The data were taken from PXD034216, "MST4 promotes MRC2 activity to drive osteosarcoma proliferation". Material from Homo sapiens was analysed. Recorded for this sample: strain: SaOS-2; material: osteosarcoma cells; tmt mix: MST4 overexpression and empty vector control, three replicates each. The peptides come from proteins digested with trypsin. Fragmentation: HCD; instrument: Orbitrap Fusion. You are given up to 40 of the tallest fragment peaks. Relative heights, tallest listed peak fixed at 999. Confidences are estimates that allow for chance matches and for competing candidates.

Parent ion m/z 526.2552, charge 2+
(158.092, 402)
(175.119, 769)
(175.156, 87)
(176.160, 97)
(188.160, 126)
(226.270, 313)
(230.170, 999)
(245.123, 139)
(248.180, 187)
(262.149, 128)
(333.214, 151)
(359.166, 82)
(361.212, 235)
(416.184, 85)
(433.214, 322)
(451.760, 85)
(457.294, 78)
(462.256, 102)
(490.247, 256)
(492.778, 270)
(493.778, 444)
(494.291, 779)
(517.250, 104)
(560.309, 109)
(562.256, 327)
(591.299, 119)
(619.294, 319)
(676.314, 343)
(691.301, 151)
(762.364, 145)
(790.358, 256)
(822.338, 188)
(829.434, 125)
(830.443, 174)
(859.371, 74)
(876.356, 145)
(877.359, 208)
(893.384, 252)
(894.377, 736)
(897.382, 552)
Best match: (+229.16)-MEEGNSR, high
Modified residues: a TMT 6/10/11-plex tag on the N-terminus; Chemical formula: C38[13C]4H71N12[15N]O16S; Precursor error: -0.8 ppm; Intensity explained: 53%; Cleavages seen: 6 of 6; Neutral mass: 1050.496 Da
Fragment ions:
- y1-NH3, 158.09
- y1, 175.12
- intact tag, 230.17
- y2-NH3, 245.12
- y2, 262.15
- a1, 333.21
- y3-NH3, 359.17
- b1, 361.21
- y4-NH3, 416.18
- y4, 433.21
- a2, 462.26
- b2, 490.25
- precursor-H2O++, 517.25
- y5, 562.26
- a3, 591.30
- b3, 619.29
- b4, 676.31
- y6, 691.30
- a5, 762.36
- b5, 790.36
- b6-H2O, 859.37